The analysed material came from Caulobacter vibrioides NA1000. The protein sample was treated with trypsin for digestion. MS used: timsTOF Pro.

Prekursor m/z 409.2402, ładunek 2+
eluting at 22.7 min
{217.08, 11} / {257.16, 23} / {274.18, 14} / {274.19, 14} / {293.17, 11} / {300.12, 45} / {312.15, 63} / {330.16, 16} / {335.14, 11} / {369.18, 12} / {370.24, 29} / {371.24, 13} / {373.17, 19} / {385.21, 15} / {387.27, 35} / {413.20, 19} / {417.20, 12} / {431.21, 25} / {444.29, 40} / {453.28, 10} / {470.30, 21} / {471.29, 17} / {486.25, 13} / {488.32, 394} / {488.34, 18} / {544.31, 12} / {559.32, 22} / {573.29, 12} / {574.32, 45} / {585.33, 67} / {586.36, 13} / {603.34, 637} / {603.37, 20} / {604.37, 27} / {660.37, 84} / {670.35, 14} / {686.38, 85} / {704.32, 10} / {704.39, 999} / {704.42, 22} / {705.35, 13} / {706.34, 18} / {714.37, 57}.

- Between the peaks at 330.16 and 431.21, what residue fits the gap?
  The observed gap, 101.05, agrees with the residue mass of threonine (T), 101.05.

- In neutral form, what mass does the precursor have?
  M = (m/z − 1.00728) × 2 = 816.466 Da.

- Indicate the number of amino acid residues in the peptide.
  Peptide length = 7 residues.

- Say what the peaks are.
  {"274.19": "y2", "387.27": "y3", "488.32": "y4", "603.34": "y5", "704.39": "y6", "330.16": "b3", "431.21": "b4", "257.16": "y2-NH3", "370.24": "y3-NH3", "470.30": "y4-H2O", "471.29": "y4-NH3", "585.33": "y5-H2O", "293.17": "y5-H2O++", "686.38": "y6-H2O", "312.15": "b3-H2O", "413.20": "b4-H2O"}

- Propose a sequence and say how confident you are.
  ITDTLVR (confidence 99%)

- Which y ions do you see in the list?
  y2, y3, y4, y5 and y6.

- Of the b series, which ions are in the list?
  b3 and b4.

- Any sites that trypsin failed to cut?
  No missed cleavages.